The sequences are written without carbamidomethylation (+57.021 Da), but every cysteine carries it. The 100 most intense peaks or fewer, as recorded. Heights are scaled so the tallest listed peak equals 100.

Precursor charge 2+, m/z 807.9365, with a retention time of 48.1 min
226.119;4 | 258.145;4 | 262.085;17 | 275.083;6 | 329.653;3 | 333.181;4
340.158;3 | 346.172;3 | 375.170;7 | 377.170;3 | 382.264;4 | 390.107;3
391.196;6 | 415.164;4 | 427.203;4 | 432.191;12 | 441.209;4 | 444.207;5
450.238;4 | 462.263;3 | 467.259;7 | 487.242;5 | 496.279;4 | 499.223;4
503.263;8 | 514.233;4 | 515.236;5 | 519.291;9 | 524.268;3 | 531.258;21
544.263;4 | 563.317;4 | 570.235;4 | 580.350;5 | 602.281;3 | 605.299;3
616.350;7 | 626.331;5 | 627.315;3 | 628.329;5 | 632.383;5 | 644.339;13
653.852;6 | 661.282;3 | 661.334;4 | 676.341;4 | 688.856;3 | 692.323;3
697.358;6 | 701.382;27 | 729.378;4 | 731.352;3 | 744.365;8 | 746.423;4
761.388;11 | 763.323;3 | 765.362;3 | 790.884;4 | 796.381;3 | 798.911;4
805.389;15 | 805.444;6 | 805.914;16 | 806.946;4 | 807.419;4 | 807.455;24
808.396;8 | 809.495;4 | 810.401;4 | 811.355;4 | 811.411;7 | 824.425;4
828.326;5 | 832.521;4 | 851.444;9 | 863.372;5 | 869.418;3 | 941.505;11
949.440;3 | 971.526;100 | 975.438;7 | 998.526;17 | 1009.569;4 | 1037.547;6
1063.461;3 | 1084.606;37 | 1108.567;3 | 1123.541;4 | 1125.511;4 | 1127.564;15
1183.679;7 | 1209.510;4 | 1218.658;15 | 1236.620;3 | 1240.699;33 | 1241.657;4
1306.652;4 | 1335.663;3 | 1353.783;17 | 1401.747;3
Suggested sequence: NM[Oxidation]LGVLPQNIGSLSR
Match confidence: high
Mods: oxidation on M2
Calculated monoisotopic mass: 1613.8559 Da
Explained intensity: 44%
Measured neutral mass: 1613.858 Da
Order not shown by the fragments: N1-M2, P7-Q8, N9-I10, S12-R15
Explained peaks: {"226.119": "int(PQ)", "258.145": "int(IGS)", "262.085": "b(2)", "340.158": "int(PQN)", "375.170": "b(3)", "415.164": "b(4)-17", "432.191": "b(4)", "462.263": "y(4)", "467.259": "b(5)-64", "503.263": "a(5)", "514.233": "b(5)-17", "519.291": "y(5)", "531.258": "b(5)", "616.350": "a(6)", "626.331": "b(6)-18", "627.315": "b(6)-17", "644.339": "b(6)", "746.423": "y(7)", "851.444": "b(8)-18", "971.526": "y(9)", "1084.606": "y(10)", "1183.679": "y(11)", "1240.699": "y(12)", "1353.783": "y(13)"}

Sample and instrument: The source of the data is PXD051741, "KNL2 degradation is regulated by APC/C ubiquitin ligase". The sample comes from Arabidopsis thaliana. The sample: extract: IgG bead affinity purification, in-gel tryptic digest. Enzymatic digestion was performed using trypsin. The experiment used maXis as its mass spectrometer.